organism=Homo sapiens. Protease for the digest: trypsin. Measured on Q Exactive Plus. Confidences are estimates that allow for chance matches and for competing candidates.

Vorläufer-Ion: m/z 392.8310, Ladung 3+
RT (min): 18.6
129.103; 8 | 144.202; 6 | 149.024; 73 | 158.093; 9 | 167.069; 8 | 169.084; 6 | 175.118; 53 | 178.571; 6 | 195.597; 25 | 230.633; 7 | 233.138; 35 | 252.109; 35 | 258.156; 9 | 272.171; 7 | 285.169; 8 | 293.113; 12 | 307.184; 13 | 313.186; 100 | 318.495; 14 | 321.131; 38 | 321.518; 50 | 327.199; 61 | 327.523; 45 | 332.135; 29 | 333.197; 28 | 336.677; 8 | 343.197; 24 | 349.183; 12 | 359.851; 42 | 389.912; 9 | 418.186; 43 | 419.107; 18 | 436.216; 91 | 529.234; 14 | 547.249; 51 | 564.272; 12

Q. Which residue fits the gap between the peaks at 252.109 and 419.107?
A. It works out to 166.998, which fits serine (S) with phosphorylation (residue mass 166.998).

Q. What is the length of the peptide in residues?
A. Peptide length = 10 residues.

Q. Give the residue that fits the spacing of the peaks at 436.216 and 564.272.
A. The spacing of 128.056 matches glutamine (Q), whose residue mass is 128.059.

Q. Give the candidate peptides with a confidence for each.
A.
- NHS[+79.9663]PPQSSSR (confident, 99%)

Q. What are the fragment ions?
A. 158.093 y1-NH3, 175.118 y1, 252.109 b2, 321.131 b3-H3PO4, 349.183 y3, 418.186 b4-H3PO4, 419.107 b3, 436.216 y4, 547.249 y5-NH3, 564.272 y5

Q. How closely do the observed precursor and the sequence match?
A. theoretical_mz=392.8313; error=-0.8 ppm.

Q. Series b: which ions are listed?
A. b2 and b3.

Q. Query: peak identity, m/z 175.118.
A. The peak at m/z 175.118 is the ion y1, which here means the last residue (R), charge 1+.